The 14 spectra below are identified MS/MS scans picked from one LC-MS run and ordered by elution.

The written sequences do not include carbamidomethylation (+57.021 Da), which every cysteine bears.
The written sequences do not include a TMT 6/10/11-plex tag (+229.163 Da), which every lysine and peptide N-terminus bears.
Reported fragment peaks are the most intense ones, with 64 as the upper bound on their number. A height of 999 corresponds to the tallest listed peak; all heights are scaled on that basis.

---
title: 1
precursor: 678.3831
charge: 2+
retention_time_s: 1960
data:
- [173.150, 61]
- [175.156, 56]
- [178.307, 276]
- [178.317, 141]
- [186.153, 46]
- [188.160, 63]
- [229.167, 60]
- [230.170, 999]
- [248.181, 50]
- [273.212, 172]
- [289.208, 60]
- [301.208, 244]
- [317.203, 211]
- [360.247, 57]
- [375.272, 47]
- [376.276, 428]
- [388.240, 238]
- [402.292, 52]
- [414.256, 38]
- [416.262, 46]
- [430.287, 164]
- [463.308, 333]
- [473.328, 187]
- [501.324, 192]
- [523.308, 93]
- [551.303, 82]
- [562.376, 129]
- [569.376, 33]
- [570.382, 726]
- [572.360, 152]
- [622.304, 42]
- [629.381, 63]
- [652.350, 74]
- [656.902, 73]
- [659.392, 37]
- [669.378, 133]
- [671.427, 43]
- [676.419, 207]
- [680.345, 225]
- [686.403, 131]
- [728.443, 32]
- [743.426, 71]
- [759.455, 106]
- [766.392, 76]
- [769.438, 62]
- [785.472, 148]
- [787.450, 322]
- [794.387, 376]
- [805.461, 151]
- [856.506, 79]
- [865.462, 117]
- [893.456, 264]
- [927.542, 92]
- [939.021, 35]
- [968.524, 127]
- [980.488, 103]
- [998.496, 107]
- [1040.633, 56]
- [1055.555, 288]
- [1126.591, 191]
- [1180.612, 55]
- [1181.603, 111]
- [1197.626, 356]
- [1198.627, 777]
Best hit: ASYENVSK
Confidence: 99%
Peak annotations:
376.276	y1
463.308	y2
562.376	y3
676.419	y4
805.461	y5
968.524	y6
1055.555	y7
301.208	b1
388.240	b2
551.303	b3
680.345	b4
794.387	b5
893.456	b6
980.488	b7
659.392	y4-NH3
787.450	y5-H2O
273.212	a1
360.247	a2
523.308	a3
652.350	a4
766.392	a5
865.462	a6
669.378	prec-H2O²⁺
230.170	intact tag
Further peaks fit a co-eluting peptide: SLAAGGTPPK, charge 2, m/z 678.92; its peaks: b2 430.287, y2 473.328, b3 501.324, y3 570.382, b4 572.360, b5 629.381, y4 671.427, b6 686.403, y6 785.472, y7 856.506, y8 927.542, y9 1040.633

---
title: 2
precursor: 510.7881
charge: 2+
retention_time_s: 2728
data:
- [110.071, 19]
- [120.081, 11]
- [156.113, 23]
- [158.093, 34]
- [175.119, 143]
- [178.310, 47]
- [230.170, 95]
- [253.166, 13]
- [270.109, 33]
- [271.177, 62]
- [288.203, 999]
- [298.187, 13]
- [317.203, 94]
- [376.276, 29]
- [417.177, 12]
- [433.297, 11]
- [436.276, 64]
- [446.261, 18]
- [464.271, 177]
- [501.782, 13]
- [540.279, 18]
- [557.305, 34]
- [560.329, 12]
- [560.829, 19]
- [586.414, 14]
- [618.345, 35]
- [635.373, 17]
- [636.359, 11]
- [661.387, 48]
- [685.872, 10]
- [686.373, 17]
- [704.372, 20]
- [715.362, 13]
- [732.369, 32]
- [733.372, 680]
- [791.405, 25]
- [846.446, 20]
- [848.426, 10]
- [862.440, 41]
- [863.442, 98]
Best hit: SFPGDLR
Confidence: 90%
Peak annotations:
175.119	y1
288.203	y2
557.305	y5
704.372	y6
317.203	b1
464.271	b2
618.345	b4
733.372	b5
158.093	y1-NH3
271.177	y2-NH3
540.279	y5-NH3
446.261	b2-H2O
715.362	b5-H2O
436.276	a2
501.782	prec-H2O²⁺
270.109	int PGD
417.177	int FPGD
120.081	Imm-F
230.170	intact tag

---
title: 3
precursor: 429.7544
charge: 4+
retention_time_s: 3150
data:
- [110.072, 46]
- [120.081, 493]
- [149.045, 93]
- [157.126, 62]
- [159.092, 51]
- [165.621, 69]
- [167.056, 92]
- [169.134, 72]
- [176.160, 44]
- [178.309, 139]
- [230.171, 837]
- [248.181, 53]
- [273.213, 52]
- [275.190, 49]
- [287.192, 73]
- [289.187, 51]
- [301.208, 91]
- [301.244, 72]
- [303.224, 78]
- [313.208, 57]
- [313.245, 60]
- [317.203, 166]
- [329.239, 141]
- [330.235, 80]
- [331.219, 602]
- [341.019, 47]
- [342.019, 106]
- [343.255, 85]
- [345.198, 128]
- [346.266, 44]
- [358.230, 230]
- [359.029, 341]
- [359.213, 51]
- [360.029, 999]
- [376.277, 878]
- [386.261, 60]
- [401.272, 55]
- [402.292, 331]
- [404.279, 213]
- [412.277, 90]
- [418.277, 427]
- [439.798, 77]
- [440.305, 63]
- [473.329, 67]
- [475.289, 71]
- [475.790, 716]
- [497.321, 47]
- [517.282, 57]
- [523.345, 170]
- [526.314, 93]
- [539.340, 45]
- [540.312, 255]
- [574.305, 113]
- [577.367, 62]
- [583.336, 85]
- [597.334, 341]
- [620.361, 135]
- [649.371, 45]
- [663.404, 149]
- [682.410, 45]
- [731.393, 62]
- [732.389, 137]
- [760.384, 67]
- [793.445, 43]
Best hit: TFKDENFK
Confidence: 99%
Peak annotations:
376.277	y1
523.345	y2
331.219	b1
418.277	b3²⁺
475.790	b4²⁺
540.312	b5²⁺
597.334	b6²⁺
620.361	y3-NH3
303.224	a1
120.081	Imm-F
230.171	intact tag

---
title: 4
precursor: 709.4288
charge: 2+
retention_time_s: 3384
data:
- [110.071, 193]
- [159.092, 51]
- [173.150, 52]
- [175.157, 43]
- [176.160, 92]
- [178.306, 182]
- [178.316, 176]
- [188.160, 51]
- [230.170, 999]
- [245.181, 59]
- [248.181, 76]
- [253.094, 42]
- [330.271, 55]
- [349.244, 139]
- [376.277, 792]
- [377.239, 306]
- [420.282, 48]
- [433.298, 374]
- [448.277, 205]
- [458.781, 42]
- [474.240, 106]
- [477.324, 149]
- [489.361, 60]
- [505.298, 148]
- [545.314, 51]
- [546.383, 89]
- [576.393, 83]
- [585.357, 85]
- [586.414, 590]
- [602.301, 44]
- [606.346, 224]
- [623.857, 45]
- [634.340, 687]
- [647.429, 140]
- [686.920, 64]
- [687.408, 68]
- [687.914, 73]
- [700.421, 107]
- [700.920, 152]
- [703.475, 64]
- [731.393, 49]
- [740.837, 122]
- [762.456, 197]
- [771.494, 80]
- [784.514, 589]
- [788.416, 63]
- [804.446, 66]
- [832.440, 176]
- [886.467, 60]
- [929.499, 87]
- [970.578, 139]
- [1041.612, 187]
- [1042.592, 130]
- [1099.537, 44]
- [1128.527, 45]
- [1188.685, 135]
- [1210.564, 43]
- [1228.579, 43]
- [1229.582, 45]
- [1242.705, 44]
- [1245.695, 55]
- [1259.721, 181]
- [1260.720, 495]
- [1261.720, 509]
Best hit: FAGEPTPIK
Confidence: 99%
Peak annotations:
376.277	y1
489.361	y2
586.414	y3
784.514	y5
970.578	y7
1041.612	y8
377.239	b1
448.277	b2
505.298	b3
634.340	b4
731.393	b5
832.440	b6
929.499	b7
349.244	a1
420.282	a2
606.346	a4
804.446	a6
700.421	prec-H2O²⁺
700.920	prec-NH3²⁺
230.170	intact tag

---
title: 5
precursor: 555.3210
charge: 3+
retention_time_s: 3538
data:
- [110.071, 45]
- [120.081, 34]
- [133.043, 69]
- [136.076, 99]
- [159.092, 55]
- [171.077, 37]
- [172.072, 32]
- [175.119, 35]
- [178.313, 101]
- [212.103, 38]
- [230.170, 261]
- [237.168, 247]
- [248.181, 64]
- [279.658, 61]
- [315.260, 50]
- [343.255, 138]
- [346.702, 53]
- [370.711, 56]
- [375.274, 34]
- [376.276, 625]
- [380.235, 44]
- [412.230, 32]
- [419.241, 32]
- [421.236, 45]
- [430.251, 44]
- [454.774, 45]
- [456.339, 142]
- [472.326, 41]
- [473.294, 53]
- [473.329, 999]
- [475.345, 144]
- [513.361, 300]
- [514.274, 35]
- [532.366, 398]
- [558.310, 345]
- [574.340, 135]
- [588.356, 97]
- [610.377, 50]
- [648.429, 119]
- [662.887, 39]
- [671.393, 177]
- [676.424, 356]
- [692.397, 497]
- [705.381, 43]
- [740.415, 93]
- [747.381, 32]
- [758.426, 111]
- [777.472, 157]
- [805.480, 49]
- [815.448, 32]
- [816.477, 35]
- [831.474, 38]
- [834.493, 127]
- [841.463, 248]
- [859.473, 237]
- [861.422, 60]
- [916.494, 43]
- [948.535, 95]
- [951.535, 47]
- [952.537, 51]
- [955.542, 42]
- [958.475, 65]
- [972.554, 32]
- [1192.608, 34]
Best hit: AEQLSTICGVK
Confidence: 99%
Peak annotations:
376.276	y1
475.345	y2
532.366	y3
692.397	y4
346.702	y4²⁺
805.480	y5
430.251	b2
558.310	b3
671.393	b4
758.426	b5
859.473	b6
972.554	b7
740.415	b5-H2O
841.463	b6-H2O
831.474	a6
133.043	Imm-C(cam)
230.170	intact tag
Further peaks fit a co-eluting peptide: LIGYTGNEDPK, charge 3, m/z 555.65; its peaks: b2 456.339, y2 473.329, b3 513.361, y3 588.356, b4 676.424, b5 777.472, b6 834.493, b7 948.535, b9 1192.608

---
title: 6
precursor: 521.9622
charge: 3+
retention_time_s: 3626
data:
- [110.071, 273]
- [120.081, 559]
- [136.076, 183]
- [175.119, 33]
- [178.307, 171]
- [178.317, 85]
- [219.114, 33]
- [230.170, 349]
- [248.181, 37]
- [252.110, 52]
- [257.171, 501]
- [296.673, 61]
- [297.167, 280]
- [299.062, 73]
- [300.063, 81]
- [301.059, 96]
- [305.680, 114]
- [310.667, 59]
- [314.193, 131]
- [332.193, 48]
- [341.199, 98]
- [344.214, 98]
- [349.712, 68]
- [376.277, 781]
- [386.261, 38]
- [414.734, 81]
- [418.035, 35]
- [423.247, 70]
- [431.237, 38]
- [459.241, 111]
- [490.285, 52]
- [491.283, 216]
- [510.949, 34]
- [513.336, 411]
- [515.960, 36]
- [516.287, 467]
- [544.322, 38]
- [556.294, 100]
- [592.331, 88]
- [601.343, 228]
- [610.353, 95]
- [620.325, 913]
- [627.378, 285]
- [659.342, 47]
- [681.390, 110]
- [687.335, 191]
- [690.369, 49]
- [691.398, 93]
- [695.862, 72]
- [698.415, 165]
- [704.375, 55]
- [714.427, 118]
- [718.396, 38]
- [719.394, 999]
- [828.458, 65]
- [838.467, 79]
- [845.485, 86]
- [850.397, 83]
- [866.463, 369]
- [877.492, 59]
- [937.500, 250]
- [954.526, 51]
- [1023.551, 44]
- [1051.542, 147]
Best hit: NFEVFANHK
Confidence: 99%
Peak annotations:
376.277	y1
513.336	y2
257.171	y2²⁺
627.378	y3
314.193	y3²⁺
698.415	y4
349.712	y4²⁺
845.485	y5
423.247	y5²⁺
344.214	b1
491.283	b2
620.325	b3
719.394	b4
866.463	b5
937.500	b6
1051.542	b7
610.353	y3-NH3
305.680	y3-NH3²⁺
681.390	y4-NH3
341.199	y4-NH3²⁺
828.458	y5-NH3
414.734	y5-NH3²⁺
592.331	a3
691.398	a4
838.467	a5
1023.551	a7
515.960	prec-H2O³⁺
516.287	prec-NH3³⁺
219.114	int FA
252.110	int NH
110.071	Imm-H
120.081	Imm-F
230.170	intact tag
Further peaks fit a co-eluting peptide: NDPMYLGLQQR, charge 3, m/z 521.94; its peaks: y1 175.119, y3 431.237, b2 459.241, y4 544.322, b3 556.294, y5 601.343, b4 687.335, y6 714.427, b5 850.397, y7 877.492

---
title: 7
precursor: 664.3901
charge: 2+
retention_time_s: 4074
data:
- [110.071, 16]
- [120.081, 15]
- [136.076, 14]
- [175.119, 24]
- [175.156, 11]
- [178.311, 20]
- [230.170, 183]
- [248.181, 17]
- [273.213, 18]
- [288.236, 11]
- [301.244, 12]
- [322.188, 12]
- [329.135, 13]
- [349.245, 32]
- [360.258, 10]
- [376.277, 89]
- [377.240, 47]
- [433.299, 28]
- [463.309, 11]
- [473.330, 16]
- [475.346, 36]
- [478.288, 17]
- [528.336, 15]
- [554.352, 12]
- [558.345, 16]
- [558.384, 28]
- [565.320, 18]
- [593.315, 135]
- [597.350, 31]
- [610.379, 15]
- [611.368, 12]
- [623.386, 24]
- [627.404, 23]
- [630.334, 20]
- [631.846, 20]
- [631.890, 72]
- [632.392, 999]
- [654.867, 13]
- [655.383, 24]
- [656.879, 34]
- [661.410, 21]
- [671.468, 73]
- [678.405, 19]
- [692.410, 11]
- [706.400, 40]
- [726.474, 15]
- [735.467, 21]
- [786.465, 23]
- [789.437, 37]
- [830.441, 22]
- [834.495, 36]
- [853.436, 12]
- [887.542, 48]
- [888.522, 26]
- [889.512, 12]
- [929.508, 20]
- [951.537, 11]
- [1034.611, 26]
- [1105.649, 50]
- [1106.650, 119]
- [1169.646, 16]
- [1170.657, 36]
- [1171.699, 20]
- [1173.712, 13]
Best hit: FTDLM[Oxidation]VK
Confidence: 99%
Peak annotations:
376.277	y1
475.346	y2
735.467	y4
951.537	y6
377.240	b1
478.288	b2
593.315	b3
706.400	b4
853.436	b5
558.384	y3-CH4SO
671.468	y4-CH4SO
887.542	y6-CH4SO
789.437	b5-CH4SO
349.245	a1
565.320	a3
678.405	a4
632.392	prec-CH4SO²⁺
655.383	prec-H2O²⁺
120.081	Imm-F
230.170	intact tag

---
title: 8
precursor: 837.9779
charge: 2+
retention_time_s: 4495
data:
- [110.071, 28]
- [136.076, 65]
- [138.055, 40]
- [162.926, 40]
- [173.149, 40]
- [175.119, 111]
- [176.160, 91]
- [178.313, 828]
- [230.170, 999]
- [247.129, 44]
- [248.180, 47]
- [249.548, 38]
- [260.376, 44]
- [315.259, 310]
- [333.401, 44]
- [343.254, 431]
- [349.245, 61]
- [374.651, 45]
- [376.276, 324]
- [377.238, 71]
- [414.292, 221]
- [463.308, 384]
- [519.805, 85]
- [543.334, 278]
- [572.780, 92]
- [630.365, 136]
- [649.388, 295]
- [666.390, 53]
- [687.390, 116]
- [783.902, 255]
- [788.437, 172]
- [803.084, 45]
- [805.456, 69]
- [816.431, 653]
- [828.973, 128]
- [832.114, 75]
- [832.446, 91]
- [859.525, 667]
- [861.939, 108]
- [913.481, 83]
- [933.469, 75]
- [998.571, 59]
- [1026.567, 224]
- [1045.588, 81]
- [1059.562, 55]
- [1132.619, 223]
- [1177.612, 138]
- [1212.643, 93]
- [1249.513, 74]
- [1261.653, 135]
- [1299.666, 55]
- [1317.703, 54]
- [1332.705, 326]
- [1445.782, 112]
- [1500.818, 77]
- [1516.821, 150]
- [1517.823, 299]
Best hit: IAESGEPLWSK
Confidence: 99%
Peak annotations:
376.276	y1
463.308	y2
649.388	y3
859.525	y5
1045.588	y7
1132.619	y8
1261.653	y9
1332.705	y10
343.254	b1
414.292	b2
543.334	b3
630.365	b4
687.390	b5
816.431	b6
913.481	b7
1026.567	b8
1212.643	b9
315.259	a1
788.437	a6
998.571	a8
828.973	prec-H2O²⁺
230.170	intact tag

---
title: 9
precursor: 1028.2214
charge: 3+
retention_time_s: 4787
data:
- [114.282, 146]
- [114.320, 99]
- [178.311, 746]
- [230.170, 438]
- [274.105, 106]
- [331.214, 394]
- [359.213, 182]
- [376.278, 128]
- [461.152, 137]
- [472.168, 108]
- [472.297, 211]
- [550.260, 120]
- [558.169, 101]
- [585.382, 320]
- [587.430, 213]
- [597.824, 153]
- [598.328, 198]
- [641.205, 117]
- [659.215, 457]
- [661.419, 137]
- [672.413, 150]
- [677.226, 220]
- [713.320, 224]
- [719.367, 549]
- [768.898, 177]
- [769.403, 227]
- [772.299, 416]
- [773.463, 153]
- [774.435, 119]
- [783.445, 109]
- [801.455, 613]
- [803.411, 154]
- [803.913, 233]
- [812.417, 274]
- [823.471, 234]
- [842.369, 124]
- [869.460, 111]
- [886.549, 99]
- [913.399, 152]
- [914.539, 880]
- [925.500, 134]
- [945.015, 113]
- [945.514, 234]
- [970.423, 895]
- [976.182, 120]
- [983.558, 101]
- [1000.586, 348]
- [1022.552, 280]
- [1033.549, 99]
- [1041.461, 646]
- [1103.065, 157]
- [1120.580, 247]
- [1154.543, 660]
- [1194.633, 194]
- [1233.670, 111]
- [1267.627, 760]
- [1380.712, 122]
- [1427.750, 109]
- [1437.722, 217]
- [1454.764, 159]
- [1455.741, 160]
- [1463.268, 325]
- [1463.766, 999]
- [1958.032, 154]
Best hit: KYEAEDQDVSLLLSEQDREK
Confidence: 99%
Peak annotations:
376.278	y1
661.419	y3
331.214	y3²⁺
1033.549	y6
1120.580	y7
1233.670	y8
823.471	y12²⁺
945.015	y14²⁺
587.430	b1
1194.633	b6
597.824	b6²⁺
1437.722	b8
719.367	b8²⁺
768.898	b9²⁺
812.417	b10²⁺
925.500	b12²⁺
803.411	b10-H2O²⁺
803.913	b10-NH3²⁺
1022.552	prec-NH3³⁺
230.170	intact tag
598.328	b6²⁺ 13C
769.403	b9²⁺ 13C
945.514	y14²⁺ 13C

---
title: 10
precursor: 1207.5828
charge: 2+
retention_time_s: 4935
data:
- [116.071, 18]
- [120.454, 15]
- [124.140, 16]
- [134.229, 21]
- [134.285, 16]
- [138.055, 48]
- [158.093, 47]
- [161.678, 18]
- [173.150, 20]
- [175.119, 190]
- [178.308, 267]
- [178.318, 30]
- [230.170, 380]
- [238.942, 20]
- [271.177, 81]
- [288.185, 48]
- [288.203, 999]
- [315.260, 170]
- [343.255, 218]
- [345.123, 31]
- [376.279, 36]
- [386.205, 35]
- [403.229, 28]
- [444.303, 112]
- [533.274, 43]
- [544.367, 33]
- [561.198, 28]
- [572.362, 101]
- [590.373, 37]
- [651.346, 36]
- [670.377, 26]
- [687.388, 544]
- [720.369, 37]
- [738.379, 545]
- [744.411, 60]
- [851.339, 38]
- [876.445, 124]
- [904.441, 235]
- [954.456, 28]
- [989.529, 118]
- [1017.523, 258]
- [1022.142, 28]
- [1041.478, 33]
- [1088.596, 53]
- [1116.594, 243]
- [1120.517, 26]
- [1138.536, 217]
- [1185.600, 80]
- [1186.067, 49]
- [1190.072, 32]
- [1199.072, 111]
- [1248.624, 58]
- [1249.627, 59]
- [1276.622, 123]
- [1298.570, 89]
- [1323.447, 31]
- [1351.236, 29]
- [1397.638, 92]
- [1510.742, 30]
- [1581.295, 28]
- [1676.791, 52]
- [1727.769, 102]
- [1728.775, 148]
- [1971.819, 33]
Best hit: LTQDGCIVCPSTDSTFDLR
Confidence: 99%
Peak annotations:
175.119	y1
288.203	y2
403.229	y3
651.346	y5
738.379	y6
954.456	y8
1041.478	y9
1138.536	y10
1298.570	y11
1397.638	y12
1727.769	y15
343.255	b1
444.303	b2
572.362	b3
687.388	b4
744.411	b5
904.441	b6
1017.523	b7
1116.594	b8
1276.622	b9
1676.791	b13
158.093	y1-NH3
271.177	y2-NH3
386.205	y3-NH3
533.274	y4-NH3
720.369	y6-H2O
315.260	a1
544.367	a3
876.445	a6
989.529	a7
1088.596	a8
1248.624	a9
1199.072	prec-NH3²⁺
345.123	int CPS
230.170	intact tag
1249.627	a9 13C
1728.775	y15 13C

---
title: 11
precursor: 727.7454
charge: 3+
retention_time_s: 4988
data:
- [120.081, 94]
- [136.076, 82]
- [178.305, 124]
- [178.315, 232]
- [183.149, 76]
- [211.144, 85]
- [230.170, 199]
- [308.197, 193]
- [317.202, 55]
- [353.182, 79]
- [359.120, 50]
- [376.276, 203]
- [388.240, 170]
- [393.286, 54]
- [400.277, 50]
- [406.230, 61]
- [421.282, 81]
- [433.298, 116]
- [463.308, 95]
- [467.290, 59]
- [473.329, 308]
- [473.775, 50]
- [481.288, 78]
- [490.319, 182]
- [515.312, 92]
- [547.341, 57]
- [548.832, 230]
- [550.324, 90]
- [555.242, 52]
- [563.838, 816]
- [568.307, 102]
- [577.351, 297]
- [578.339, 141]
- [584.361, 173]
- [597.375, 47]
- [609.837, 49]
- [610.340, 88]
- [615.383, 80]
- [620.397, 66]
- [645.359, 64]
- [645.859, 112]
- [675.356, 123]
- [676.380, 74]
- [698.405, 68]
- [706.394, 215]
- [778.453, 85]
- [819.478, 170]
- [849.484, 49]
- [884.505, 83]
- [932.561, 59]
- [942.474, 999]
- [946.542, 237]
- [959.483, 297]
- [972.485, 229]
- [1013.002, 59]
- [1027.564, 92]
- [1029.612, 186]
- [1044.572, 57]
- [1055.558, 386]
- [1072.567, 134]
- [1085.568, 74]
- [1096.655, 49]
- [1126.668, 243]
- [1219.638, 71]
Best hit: SAPVNEDIPPLLESGGK
Confidence: 99%
Peak annotations:
376.276	y1
433.298	y2
490.319	y3
577.351	y4
706.394	y5
819.478	y6
932.561	y7
1029.612	y8
515.312	y8²⁺
1126.668	y9
563.838	y9²⁺
317.202	b1
388.240	b2
584.361	b4
698.405	b5
942.474	b7
1055.558	b8
1027.564	a8
183.149	int IP-CO
211.144	int IP
308.197	int IPP
359.120	int NED
421.282	int IPPL
550.324	int PPLLE
555.242	int PVNED
230.170	intact tag

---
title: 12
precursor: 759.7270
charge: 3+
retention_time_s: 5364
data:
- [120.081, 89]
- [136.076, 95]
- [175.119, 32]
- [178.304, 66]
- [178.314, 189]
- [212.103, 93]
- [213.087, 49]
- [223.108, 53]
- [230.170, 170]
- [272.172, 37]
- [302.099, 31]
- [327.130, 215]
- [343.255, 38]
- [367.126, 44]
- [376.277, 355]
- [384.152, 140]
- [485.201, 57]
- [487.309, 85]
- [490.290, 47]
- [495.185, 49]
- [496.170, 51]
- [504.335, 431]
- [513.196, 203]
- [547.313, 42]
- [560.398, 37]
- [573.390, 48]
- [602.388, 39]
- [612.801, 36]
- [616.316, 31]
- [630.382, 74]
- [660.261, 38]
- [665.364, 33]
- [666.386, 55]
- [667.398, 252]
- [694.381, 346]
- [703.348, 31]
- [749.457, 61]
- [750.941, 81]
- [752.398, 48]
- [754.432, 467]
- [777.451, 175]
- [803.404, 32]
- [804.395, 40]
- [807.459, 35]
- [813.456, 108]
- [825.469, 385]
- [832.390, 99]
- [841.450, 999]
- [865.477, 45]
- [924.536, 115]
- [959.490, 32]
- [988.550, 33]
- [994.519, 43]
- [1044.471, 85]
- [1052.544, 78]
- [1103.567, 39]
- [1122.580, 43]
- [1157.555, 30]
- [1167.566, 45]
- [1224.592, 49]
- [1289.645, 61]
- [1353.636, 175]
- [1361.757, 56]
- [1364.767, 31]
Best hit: LM[Oxidation]GFFPNDGEVASYQK
Confidence: 99%
Peak annotations:
376.277	y1
504.335	y2
667.398	y3
754.432	y4
825.469	y5
924.536	y6
343.255	b1
490.290	b2
547.313	b3
694.381	b4
841.450	b5
1052.544	b7
1167.566	b8
1224.592	b9
1353.636	b10
487.309	y2-NH3
807.459	y5-H2O
630.382	b4-CH4SO
777.451	b5-CH4SO
988.550	b7-CH4SO
1103.567	b8-CH4SO
1289.645	b10-CH4SO
666.386	a4
813.456	a5
212.103	int PN
302.099	int DGE
327.130	int PND
384.152	int PNDG
513.196	int PNDGE
120.081	Imm-F
136.076	Imm-Y
230.170	intact tag

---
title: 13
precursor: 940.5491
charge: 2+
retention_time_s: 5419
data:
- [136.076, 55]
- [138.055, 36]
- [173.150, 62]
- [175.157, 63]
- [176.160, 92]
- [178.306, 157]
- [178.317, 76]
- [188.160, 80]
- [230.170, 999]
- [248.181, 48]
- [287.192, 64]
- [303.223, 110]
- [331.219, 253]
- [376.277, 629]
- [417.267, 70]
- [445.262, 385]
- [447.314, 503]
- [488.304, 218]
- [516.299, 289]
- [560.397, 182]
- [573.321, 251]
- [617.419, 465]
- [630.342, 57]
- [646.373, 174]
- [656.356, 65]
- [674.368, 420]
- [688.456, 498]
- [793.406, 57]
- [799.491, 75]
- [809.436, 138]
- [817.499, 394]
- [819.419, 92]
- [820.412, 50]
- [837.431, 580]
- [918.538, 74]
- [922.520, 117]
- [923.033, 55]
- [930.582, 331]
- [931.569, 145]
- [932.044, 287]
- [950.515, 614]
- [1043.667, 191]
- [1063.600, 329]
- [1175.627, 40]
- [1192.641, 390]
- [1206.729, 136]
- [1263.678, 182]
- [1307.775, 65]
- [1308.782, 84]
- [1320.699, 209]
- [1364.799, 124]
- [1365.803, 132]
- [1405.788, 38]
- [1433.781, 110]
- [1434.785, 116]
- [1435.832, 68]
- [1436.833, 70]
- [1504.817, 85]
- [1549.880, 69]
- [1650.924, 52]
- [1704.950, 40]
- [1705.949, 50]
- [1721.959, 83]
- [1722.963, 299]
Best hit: TNAGTYLLEAGLAK
Confidence: 99%
Peak annotations:
376.277	y1
447.314	y2
560.397	y3
617.419	y4
688.456	y5
817.499	y6
930.582	y7
1043.667	y8
1206.729	y9
1307.775	y10
1364.799	y11
1435.832	y12
1549.880	y13
331.219	b1
445.262	b2
516.299	b3
573.321	b4
674.368	b5
837.431	b6
950.515	b7
1063.600	b8
1192.641	b9
1263.678	b10
1320.699	b11
1433.781	b12
1504.817	b13
799.491	y6-H2O
656.356	b5-H2O
819.419	b6-H2O
820.412	b6-NH3
1175.627	b9-NH3
303.223	a1
417.267	a2
488.304	a3
646.373	a5
809.436	a6
922.520	a7
1405.788	a12
932.044	prec-NH3²⁺
136.076	Imm-Y
230.170	intact tag
1308.782	y10 13C
1365.803	y11 13C
1434.785	b12 13C
1436.833	y12 13C

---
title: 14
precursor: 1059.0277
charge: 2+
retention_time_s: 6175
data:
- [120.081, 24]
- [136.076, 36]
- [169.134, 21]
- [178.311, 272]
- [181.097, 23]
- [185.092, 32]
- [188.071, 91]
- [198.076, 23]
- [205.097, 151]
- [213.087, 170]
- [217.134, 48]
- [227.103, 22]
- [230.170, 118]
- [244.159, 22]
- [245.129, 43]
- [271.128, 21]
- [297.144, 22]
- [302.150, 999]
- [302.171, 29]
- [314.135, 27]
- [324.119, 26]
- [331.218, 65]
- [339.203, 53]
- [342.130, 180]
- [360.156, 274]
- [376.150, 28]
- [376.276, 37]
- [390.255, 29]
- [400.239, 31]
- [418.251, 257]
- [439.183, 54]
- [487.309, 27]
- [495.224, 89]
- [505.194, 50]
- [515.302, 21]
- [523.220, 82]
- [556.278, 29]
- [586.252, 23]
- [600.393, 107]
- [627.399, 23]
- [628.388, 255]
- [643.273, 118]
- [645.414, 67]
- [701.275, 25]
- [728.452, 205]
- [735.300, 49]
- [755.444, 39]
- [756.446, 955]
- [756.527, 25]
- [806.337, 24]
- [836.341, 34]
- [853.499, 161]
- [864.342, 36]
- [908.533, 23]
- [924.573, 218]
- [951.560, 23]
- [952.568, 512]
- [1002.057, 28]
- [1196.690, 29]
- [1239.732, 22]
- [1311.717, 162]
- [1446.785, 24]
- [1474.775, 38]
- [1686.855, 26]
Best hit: TSPLQPVPFDYPDEPW
Confidence: 99%
Peak annotations:
205.097	y1
302.150	y2
643.273	y5
806.337	y6
331.218	b1
418.251	b2
515.302	b3
628.388	b4
756.446	b5
853.499	b6
952.568	b7
1196.690	b9
1311.717	b10
1474.775	b11
1686.855	b13
400.239	b2-H2O
390.255	a2
487.309	a3
600.393	a4
728.452	a5
924.573	a7
1446.785	a11
185.092	int SP
213.087	int PD
217.134	int PF-CO
227.103	int EP
245.129	int PF
324.119	int PDE-H2O
339.203	int PLQ
342.130	int PDE
360.156	int PFD
376.150	int DYP
439.183	int PDEP
505.194	int YPDE
523.220	int PFDY
556.278	int PVPFD
735.300	int PFDYPD
120.081	Imm-F
136.076	Imm-Y
230.170	intact tag

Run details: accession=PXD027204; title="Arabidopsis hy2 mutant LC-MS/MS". This sample is of Arabidopsis thaliana origin. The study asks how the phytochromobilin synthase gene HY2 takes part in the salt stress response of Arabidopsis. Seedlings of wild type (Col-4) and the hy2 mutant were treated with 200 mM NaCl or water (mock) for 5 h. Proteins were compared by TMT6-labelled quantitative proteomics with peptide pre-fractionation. Recorded for this sample: strain: Col-4; material: seedlings; genotype: wild type; medium: half-strength Murashige and Skoog, 1% sucrose, agar; fraction: 5. The peptides result from digestion with trypsin. Mass spectrometer Orbitrap Fusion Lumos, fragmentation HCD.